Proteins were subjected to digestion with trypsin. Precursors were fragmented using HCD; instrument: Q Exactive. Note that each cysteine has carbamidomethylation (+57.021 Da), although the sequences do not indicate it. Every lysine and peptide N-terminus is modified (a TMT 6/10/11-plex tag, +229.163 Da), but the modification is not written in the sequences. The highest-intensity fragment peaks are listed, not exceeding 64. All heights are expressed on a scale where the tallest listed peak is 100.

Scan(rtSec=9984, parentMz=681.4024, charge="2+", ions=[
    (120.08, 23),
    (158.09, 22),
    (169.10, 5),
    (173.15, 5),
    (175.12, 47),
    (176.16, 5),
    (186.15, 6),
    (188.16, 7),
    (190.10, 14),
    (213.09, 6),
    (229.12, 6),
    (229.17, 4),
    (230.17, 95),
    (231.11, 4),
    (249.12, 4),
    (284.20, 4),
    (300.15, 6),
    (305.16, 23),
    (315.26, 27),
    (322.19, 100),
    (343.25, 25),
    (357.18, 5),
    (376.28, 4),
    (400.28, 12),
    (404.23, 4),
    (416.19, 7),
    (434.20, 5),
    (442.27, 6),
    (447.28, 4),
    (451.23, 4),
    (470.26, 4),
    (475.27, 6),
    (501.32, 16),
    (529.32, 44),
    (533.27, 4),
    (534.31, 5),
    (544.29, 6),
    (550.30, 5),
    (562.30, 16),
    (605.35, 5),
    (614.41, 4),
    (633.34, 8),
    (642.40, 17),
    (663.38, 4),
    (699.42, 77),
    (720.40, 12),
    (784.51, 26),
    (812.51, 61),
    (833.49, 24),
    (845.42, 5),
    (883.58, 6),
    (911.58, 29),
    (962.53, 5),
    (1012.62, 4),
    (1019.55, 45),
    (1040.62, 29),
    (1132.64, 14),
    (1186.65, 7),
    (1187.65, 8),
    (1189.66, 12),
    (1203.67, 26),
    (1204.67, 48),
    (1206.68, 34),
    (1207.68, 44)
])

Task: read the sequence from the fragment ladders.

Neutral precursor mass: 1360.790 Da, from m/z 681.4024 at charge 2+.

y series, reading in from the C-terminus, initial value water plus a proton (19.018):
y1 175.12: +156.10 = R
y2 322.19: +147.07 = F
y3 451.23: +129.04 = E
y4 550.30: +99.07 = V
y5 663.38: +113.08 = L/I
y6 720.40: +57.02 = G
y7 833.49: +113.09 = L/I
y8 962.53: +129.04 = E
y9 1019.55: +57.02 = G
The gap from the last y ion to the whole peptide (MH+) is 342.25, which corresponds to L/I with the terminal +229.16

Reading the b ions from the N-terminus, with a proton (1.007) as the start:
b1 343.25: +342.24 = L/I with the terminal +229.16
b2 400.28: +57.03 = G
b3 529.32: +129.04 = E
b4 642.40: +113.08 = L/I
b5 699.42: +57.02 = G
b6 812.51: +113.09 = L/I
b7 911.58: +99.07 = V
b8 1040.62: +129.04 = E
Final b -> MH+ less water: 303.17 = perhaps F + R (order unknown)

Assigned peptide LGELGLVEFR, theoretical mass 1360.792 Da. The masses do not tell L from I, so that choice is not read from the ladders.

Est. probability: 99%
Interpreted peaks: [(322.19, "y2"), (230.17, "tag ion"), (699.42, "b5"), (812.51, "b6"), (175.12, "y1"), (1019.55, "y9"), (529.32, "b3"), (911.58, "b7"), (1040.62, "b8"), (315.26, "a1"), (784.51, "a6"), (343.25, "b1"), (833.49, "y7"), (305.16, "y2-NH3"), (120.08, "Imm-F"), (158.09, "y1-NH3"), (642.40, "b4"), (501.32, "a3"), (400.28, "b2"), (720.40, "y6"), (300.15, "internal GEL"), (229.12, "internal VE"), (883.58, "a7"), (434.20, "y3-NH3"), (357.18, "internal GELG"), (962.53, "y8"), (550.30, "y4"), (284.20, "internal LGL"), (533.27, "y4-NH3"), (614.41, "a4"), (1012.62, "a8"), (451.23, "y3"), (663.38, "y5")]